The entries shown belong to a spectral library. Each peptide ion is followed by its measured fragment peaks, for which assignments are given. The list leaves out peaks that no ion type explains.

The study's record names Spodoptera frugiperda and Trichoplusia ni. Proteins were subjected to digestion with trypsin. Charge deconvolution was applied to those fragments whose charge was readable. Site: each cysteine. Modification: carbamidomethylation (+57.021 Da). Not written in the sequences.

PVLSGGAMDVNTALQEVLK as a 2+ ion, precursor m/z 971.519
129.102	5	y1-H2O
147.112	8	y1
169.134	94	a2
197.129	100	b2
260.198	11	y2
273.118	7	internal SGGA
310.213	27	b3
379.237	6	b4-H2O
397.247	9	b4
488.310	10	y4
582.333	7	b7
616.372	9	y5
729.448	18	y6
800.487	9	y7
901.537	8	y8
1015.577	28	y9
1114.639	28	y10
1229.665	56	y11
1360.712	48	y12
1488.793	9	y14
1545.789	38	y15
1632.802	40	y16
1745.899	18	y17
How sure: very strong, 99%